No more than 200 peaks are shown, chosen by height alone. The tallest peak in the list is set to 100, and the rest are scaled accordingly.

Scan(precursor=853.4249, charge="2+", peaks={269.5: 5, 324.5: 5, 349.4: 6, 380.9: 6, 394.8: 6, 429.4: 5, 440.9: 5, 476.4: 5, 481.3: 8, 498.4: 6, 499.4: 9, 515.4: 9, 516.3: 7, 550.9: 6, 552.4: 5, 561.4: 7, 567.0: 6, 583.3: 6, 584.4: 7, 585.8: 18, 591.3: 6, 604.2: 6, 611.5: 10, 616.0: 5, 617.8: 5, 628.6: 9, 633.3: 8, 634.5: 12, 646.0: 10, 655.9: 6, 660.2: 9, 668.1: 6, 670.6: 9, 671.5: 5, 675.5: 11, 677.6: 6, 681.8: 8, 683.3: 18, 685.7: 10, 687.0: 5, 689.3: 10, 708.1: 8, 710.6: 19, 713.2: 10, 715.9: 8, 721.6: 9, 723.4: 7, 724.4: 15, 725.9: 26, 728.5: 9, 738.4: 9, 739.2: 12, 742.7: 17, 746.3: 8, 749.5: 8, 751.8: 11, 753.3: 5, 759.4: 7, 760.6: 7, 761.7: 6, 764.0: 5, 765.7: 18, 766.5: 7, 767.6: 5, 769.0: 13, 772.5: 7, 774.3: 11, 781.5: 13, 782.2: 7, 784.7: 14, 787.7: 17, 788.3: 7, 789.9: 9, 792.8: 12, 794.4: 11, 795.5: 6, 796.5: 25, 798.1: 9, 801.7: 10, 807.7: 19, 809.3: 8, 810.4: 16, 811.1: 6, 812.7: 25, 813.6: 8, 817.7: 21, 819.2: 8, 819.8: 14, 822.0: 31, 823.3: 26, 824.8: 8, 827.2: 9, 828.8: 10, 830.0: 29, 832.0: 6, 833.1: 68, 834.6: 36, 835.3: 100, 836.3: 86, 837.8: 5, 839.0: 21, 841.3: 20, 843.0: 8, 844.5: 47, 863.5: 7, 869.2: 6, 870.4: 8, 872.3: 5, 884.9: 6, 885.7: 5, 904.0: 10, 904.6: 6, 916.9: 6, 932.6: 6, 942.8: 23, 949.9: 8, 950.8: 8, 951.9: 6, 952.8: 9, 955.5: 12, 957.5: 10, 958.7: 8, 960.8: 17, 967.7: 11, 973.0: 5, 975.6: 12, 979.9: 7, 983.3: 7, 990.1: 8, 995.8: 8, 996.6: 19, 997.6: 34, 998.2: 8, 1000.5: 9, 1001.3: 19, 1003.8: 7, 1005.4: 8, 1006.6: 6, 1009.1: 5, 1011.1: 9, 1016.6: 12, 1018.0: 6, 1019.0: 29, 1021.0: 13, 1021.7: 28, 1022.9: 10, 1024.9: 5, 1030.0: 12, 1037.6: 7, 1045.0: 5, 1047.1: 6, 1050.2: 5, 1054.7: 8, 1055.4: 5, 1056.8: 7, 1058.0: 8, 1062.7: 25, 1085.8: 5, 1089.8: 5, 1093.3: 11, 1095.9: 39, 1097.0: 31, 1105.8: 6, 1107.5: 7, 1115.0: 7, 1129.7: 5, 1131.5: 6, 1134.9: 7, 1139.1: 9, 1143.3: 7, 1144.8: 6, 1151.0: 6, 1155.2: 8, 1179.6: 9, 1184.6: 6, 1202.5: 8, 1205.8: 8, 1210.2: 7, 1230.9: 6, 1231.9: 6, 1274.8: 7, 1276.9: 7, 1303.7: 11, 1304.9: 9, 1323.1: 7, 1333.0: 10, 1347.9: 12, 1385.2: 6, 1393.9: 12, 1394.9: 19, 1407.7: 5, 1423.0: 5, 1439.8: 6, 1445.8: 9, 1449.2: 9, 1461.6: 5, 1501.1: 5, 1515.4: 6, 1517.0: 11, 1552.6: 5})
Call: NPTANIVYDESVVER
Posterior probability: 90%
Modified residues: none
Chemical formula: C73H116N20O27
Calculated mass: 1704.8319 Da
Share of listed intensity explained: 10%
Bonds covered: 6 of 14
Neutral mass: 1704.835 Da
Order not shown by the fragments: P2-T3, A4-N5, Y8-V12, V13-R15
Fragment matches: 996.6 (y8), 1095.9 (y9), 1393.9 (y12), 796.5 (y14²⁺), 498.4 (b5), 611.5 (b6), 710.6 (b7), 1303.7 (b12), 481.3 (b5-NH3), 844.5 (p-H2O²⁺), 1097.0 (y9+i), 1304.9 (b12+i)

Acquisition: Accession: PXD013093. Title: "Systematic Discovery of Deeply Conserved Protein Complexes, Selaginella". Sample: Selaginella moellendorffii. Cleavage enzyme: trypsin. Analysis was carried out on Orbitrap Fusion Lumos. Fragment m/z values are accurate only to about 0.5.